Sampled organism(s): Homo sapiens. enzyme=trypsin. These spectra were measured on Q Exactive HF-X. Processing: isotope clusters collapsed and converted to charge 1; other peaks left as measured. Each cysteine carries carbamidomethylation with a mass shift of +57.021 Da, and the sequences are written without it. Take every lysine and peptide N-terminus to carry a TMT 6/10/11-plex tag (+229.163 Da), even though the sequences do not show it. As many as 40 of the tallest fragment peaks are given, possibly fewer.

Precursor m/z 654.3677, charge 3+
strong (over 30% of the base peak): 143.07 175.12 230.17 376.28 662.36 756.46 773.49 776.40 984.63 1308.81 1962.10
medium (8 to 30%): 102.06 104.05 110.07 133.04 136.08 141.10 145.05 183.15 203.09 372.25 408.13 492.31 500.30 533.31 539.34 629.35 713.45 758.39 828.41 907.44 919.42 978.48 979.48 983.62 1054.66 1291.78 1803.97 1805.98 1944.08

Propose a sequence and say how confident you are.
{"TTTENMAPIPGSKR": "99%"}

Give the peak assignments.
whole tag (230.17); y5 (773.49); b5 (776.40); y5-NH3 (756.46); y1 (175.12); b4 (662.36); imm. M (104.05); b6 (907.44); b5-H2O (758.39); y7 (983.62); imm. E (102.06); y8 (1054.66); b7 (978.48); y7 2+ (492.31); b3 (533.31)

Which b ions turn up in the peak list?
b3, b4, b5, b6 and b7.

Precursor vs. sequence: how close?
From the calculated m/z, 654.3679, an error of -0.2 ppm follows.

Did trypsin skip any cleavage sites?
Total missed: 1 (after K13).